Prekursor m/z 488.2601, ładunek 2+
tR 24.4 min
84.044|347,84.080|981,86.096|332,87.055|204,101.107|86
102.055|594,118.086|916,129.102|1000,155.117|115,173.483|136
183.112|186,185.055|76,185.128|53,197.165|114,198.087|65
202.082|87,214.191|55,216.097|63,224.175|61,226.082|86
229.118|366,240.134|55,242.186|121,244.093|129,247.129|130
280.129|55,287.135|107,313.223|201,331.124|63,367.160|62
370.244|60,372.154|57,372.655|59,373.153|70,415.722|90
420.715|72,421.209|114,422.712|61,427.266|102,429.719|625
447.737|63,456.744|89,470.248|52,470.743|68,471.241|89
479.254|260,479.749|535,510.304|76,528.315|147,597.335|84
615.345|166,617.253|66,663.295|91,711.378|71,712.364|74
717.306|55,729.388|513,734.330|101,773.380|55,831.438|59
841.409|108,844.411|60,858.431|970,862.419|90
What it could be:
- KIAGGTSNEV (secure)
Molecular formula: C40H70N12O16
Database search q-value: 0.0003
Protein: Epithelial splicing regulatory protein 1 (ESRP1, Q6NXG1)
Location: 307-316
Measured neutral mass: 974.506 Da
Order not fixed by the main ion series: K1-I2
Fragment assignments:
84.044|347 (immonium E-H2O),84.080|981 (immonium K-NH3),86.096|332 (immonium L/I),87.055|204 (immonium N),101.107|86 (a1)
102.055|594 (immonium E),118.086|916 (y1),129.102|1000 (?),155.117|115 (?),173.483|136 (?)
183.112|186 (?),185.055|76 (?),185.128|53 (int(IA)),197.165|114 (?),198.087|65 (int(GGT-H2O))
202.082|87 (int(SN)),214.191|55 (a2),216.097|63 (int(GGT)),224.175|61 (b2-H2O),226.082|86 (int(NE-H2O))
229.118|366 (y2-H2O),240.134|55 (?),242.186|121 (b2),244.093|129 (int(NE)),247.129|130 (y2)
280.129|55 (?),287.135|107 (int(AGGT)),313.223|201 (b3),331.124|63 (int(SNE)),367.160|62 (?)
370.244|60 (b4),372.154|57 (?),372.655|59 (?),373.153|70 (?),415.722|90 (?)
420.715|72 (b9-H2O^2+),421.209|114 (b9-NH3^2+),422.712|61 (?),427.266|102 (b5),429.719|625 (b9^2+)
447.737|63 (?),456.744|89 (?),470.248|52 (?),470.743|68 (?),471.241|89 (?)
479.254|260 (prec-H2O^2+),479.749|535 (prec-NH3^2+),510.304|76 (b6-H2O),528.315|147 (b6),597.335|84 (b7-H2O)
615.345|166 (b7),617.253|66 (?),663.295|91 (y7),711.378|71 (b8-H2O),712.364|74 (b8-NH3)
717.306|55 (y8-NH3),729.388|513 (b8),734.330|101 (y8),773.380|55 (?),831.438|59 (?)
841.409|108 (b9-NH3),844.411|60 (?),858.431|970 (b9),862.419|90 (?)

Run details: Sample from Homo sapiens. Measurement was carried out with no protease digestion. Fragment spectra were generated by HCD and measured on Orbitrap Fusion.